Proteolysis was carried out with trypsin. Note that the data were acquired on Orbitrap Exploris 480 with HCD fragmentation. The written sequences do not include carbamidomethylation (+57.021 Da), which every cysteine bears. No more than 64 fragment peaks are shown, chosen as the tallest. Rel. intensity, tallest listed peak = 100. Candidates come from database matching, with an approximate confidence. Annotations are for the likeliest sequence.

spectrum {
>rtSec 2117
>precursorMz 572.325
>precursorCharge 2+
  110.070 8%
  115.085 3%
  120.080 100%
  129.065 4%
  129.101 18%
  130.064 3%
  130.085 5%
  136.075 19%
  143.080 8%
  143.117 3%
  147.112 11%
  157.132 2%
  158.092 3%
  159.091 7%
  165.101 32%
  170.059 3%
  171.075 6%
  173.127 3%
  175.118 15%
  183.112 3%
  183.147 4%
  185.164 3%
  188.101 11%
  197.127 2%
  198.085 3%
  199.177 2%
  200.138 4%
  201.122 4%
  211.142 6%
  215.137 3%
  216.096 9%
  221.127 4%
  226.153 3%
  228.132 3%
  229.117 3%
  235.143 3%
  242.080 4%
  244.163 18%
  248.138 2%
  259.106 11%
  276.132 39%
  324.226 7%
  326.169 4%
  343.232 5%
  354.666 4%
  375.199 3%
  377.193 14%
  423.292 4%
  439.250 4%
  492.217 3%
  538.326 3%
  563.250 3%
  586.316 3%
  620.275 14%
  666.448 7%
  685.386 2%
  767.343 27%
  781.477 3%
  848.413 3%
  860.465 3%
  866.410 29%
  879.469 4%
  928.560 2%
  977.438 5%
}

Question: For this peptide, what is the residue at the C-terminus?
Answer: Lysine, written K.

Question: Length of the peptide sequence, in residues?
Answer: 10 residues.

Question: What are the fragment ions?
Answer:
120.08  Imm-F
129.10  y1-H2O+
130.09  y1-NH3+
147.11  y1+
188.10  a2+
198.09  b2-H2O+
216.10  b2+
226.15  y2-H2O+
244.16  y2+
324.23  PII internal
326.17  DPI internal
343.23  y3+
423.29  PIIV internal
439.25  DPII internal
666.45  y6+
781.48  y7+

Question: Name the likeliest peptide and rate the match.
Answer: NTFDPIIVPK 99%
Further peaks fit a co-eluting peptide: FQVFGADAMR (2+), giving y1+ 175.12, b2+ 276.13, b3+ 375.20, y3+ 377.19, y4+ 492.22, y6+ 620.28, y7+ 767.34, y8+ 866.41